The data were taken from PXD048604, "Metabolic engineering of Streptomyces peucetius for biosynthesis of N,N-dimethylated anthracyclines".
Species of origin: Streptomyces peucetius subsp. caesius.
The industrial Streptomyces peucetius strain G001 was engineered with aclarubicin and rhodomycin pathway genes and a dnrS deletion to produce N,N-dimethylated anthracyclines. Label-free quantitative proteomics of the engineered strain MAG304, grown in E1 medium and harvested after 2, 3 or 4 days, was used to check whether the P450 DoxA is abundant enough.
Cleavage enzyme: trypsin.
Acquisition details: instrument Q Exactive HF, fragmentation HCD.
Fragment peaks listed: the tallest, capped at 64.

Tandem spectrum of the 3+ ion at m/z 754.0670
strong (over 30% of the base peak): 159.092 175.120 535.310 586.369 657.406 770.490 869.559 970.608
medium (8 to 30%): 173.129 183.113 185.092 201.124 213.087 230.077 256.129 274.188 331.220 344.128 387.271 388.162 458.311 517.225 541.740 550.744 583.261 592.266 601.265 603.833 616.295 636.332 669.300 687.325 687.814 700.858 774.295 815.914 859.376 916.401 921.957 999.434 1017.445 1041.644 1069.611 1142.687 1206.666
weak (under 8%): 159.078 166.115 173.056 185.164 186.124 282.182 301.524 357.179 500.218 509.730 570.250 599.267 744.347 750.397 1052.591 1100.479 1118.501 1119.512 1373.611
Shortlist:
- [Carbamidomethyl]-KTDDVAGDGTTTATVLAQALVR (55%)
- K[Carbamidomethyl]TDDVAGDGTTTATVLAQALVR (30%)
Protein's organism: Streptomyces peucetius; Observed mass: 2259.179 Da
Annotation, assuming the first:
int(GT)	159.078
int(GD)	173.056
int(TV-CO)	173.129
y1	175.120
int(TV-H2O)	183.113
b1	186.124
int(TV)	201.124
int(GDG)	230.077
y2	274.188
y3	387.271
y4	458.311
b10-H2O++	500.218
b4	517.225
b11-H2O++	550.744
y5	586.369
b5-NH3	599.267
b12-H2O++	601.265
b5	616.295
y6	657.406
b6	687.325
b14-NH3++	687.814
b7	744.347
y7	770.490
b8	859.376
y8	869.559
b9	916.401
y9	970.608
b10-H2O	999.434
b10	1017.445
y10	1041.644
b11-H2O	1100.479
b11	1118.501
b11 13C	1119.512
y11	1142.687
b14-H2O	1373.611